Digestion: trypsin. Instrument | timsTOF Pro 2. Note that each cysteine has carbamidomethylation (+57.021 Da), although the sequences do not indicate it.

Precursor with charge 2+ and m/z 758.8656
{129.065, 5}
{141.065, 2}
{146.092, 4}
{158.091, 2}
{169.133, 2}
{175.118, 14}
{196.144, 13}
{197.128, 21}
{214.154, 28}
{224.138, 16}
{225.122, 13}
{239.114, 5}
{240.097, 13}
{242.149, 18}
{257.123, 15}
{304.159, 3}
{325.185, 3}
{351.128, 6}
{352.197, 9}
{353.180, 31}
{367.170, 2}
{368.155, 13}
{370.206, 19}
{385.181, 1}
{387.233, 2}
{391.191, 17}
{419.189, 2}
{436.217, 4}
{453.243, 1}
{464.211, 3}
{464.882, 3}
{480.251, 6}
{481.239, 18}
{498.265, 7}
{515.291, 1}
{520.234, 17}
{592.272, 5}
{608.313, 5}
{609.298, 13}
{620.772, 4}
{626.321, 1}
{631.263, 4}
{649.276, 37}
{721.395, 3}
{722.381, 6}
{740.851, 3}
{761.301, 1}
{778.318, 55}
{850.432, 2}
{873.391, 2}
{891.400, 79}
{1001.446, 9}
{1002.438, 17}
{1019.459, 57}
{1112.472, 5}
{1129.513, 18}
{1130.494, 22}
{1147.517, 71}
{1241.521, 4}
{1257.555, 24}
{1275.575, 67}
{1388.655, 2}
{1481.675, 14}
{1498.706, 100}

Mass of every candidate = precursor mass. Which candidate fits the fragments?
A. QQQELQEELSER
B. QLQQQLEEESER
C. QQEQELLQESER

B fits best. Matched b and y ions by option: 6 for A, 15 for B and 6 for C.

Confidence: 0.99
Fragment annotation: 175.118 y1+ | 304.159 y2+ | 391.191 y3+ | 520.234 y4+ | 649.276 y5+ | 778.318 y6+ | 891.400 y7+ | 1019.459 y8+ | 1147.517 y9+ | 1275.575 y10+ | 1388.655 y11+ | 242.149 b2+ | 370.206 b3+ | 498.265 b4+ | 626.321 b5+ | 158.091 y1-NH3+ | 631.263 y5-H2O+ | 873.391 y7-H2O+ | 1001.446 y8-H2O+ | 1002.438 y8-NH3+ | 1129.513 y9-H2O+ | 1130.494 y9-NH3+ | 1257.555 y10-H2O+ | 224.138 b2-H2O+ | 225.122 b2-NH3+ | 352.197 b3-H2O+ | 353.180 b3-NH3+ | 480.251 b4-H2O+ | 481.239 b4-NH3+ | 608.313 b5-H2O+ | 609.298 b5-NH3+ | 721.395 b6-H2O+ | 722.381 b6-NH3+ | 850.432 b7-H2O+ | 214.154 a2+ | 257.123 int. QQ | 385.181 int. QQQ